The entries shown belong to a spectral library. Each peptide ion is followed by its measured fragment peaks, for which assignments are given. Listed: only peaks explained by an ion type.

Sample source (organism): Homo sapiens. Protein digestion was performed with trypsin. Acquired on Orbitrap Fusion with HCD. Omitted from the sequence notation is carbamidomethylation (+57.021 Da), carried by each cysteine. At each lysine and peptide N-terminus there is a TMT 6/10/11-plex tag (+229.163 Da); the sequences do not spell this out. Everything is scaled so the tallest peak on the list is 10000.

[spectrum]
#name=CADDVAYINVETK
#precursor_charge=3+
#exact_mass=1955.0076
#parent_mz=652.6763
n | MZ | relative abundance | assignment
1 | 136.076 | 10000 | Y immonium
2 | 186.124 | 957 | NV-28 internal
3 | 214.117 | 347 | NV internal
4 | 228.133 | 597 | IN internal
5 | 230.170 | 3613 | whole tag
6 | 376.276 | 3340 | y_1
7 | 390.201 | 531 | b_1
8 | 477.323 | 4275 | y_2
9 | 576.260 | 613 | b_3
10 | 588.354 | 988 | y_3-18
11 | 606.365 | 4153 | y_3
12 | 691.291 | 7075 | b_4
13 | 705.430 | 1438 | y_4
14 | 790.360 | 3728 | b_5
15 | 802.452 | 662 | y_5-17
16 | 819.477 | 2006 | y_5
17 | 833.405 | 544 | a_6
18 | 861.398 | 9238 | b_6
19 | 996.460 | 912 | a_7
20 | 1024.461 | 3130 | b_7
Certainty: confident, 99%

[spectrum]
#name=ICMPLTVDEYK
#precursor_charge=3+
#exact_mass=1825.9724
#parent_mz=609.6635
n | MZ | relative abundance | assignment
1 | 133.043 | 616 | C(cam) immonium
2 | 136.075 | 2139 | Y immonium
3 | 173.127 | 2161 | TV-28 internal
4 | 201.123 | 928 | TV internal
5 | 215.102 | 840 | VD internal
6 | 215.139 | 504 | LT internal
7 | 217.082 | 479 | DE-28 internal
8 | 230.169 | 3430 | whole tag
9 | 245.074 | 591 | DE internal
10 | 315.259 | 693 | a_1
11 | 343.255 | 1556 | b_1
12 | 376.274 | 6069 | y_1
13 | 503.283 | 7314 | b_2
14 | 539.337 | 4983 | y_2
15 | 606.326 | 2374 | a_3
16 | 634.323 | 10000 | b_3
17 | 650.369 | 903 | y_3-18
18 | 668.378 | 2062 | y_3
19 | 731.382 | 657 | b_4
20 | 783.406 | 3853 | y_4
21 | 882.468 | 997 | y_5
22 | 927.495 | 1796 | b_6-18
23 | 945.507 | 823 | b_6
Certainty: confident, 99%

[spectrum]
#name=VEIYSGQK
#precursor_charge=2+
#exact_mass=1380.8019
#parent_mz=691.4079
n | MZ | relative abundance | assignment
1 | 136.076 | 666 | Y immonium
2 | 230.169 | 10000 | whole tag
3 | 301.242 | 1066 | a_1
4 | 329.237 | 1076 | b_1
5 | 376.275 | 1980 | y_1
6 | 430.285 | 531 | a_2
7 | 458.280 | 2737 | b_2
8 | 543.369 | 470 | a_3
9 | 561.356 | 676 | y_3
10 | 571.364 | 1072 | b_3
11 | 648.386 | 1280 | y_4
12 | 734.427 | 803 | b_4
13 | 811.450 | 1279 | y_5
14 | 924.529 | 495 | y_6
15 | 1053.575 | 989 | y_7
Certainty: confident, 99%

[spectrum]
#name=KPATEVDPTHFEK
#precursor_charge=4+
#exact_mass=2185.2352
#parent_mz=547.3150
n | MZ | relative abundance | assignment
1 | 120.080 | 721 | F immonium
2 | 141.102 | 236 | PA-28 internal
3 | 169.097 | 261 | PA internal
4 | 171.112 | 540 | PT-28 internal
5 | 199.107 | 233 | PT internal
6 | 230.169 | 3401 | whole tag
7 | 231.097 | 298 | TE internal
8 | 239.111 | 352 | TH internal
9 | 257.139 | 615 | HF-28 internal
10 | 285.133 | 641 | HF internal
11 | 294.217 | 815 | b_1^2
12 | 376.275 | 2350 | y_1
13 | 378.260 | 337 | b_3^2
14 | 395.225 | 2480 | y_4^2
15 | 399.185 | 345 | PATE internal
16 | 445.749 | 398 | y_5^2
17 | 487.311 | 351 | y_2-18
18 | 493.307 | 3330 | b_5^2
19 | 494.273 | 787 | y_6^2
20 | 505.317 | 3821 | y_2
21 | 542.840 | 1237 | b_6^2
22 | 559.432 | 298 | a_1
23 | 587.426 | 1092 | b_1
24 | 591.351 | 366 | b_7-18^2
25 | 600.353 | 10000 | b_7^2
26 | 613.279 | 519 | PATEVD internal
27 | 648.884 | 627 | b_8^2
28 | 652.385 | 5669 | y_3
29 | 690.398 | 813 | b_9-18^2
30 | 699.408 | 800 | b_9^2
31 | 789.444 | 886 | y_4
32 | 890.491 | 388 | y_5
33 | 985.605 | 365 | b_5
34 | 987.545 | 407 | y_6
35 | 1199.700 | 551 | b_7
Certainty: confident, 99%